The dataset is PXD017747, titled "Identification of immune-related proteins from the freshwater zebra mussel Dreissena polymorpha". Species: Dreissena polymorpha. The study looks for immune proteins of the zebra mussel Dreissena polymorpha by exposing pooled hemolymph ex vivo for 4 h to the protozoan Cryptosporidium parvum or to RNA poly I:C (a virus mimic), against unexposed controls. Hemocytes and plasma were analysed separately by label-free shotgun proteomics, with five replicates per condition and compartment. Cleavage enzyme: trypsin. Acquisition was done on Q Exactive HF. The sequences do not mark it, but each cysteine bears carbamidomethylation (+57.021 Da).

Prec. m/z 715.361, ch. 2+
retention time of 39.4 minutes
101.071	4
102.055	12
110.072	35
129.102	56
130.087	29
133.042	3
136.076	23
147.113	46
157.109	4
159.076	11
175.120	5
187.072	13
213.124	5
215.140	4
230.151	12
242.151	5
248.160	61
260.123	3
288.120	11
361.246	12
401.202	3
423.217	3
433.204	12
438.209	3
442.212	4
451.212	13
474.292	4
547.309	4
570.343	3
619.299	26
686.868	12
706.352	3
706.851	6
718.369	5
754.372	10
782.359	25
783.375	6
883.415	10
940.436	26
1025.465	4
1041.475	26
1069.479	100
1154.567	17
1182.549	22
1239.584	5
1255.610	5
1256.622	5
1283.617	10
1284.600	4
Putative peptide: RYMPAYTGEITK
How sure: 99%
Alternatives: nothing close
Modifications: none
Explained intensity: 81%
Protein match: Calponin-homology (CH) domain-containing protein (DPMN_010357, A0A9D4S1G5)
Organism: Dreissena polymorpha
Residues whose order the peaks leave open: R1-M3, P4-A5
Peaks accounted for: 102.06 imm(E), 129.10 y1-H2O, 130.09 y1-NH3, 136.08 imm(Y), 147.11 y1, 159.08 internal-TG, 187.07 internal-GE, 215.14 internal-IT, 230.15 y2-H2O, 248.16 y2, 288.12 internal-TGE, 361.25 y3, 401.20 internal-TGEI, 423.22 a3, 433.20 b3-H2O, 442.21 b7++, 451.21 b3, 547.31 y5, 619.30 b5, 706.35 precursor-H2O++, 706.85 precursor-NH3++, 754.37 a6, 782.36 b6, 883.42 b7, 940.44 b8, 1069.48 b9, 1154.57 a10, 1182.55 b10, 1255.61 y11-H2O, 1256.62 y11-H2O isotope, 1283.62 b11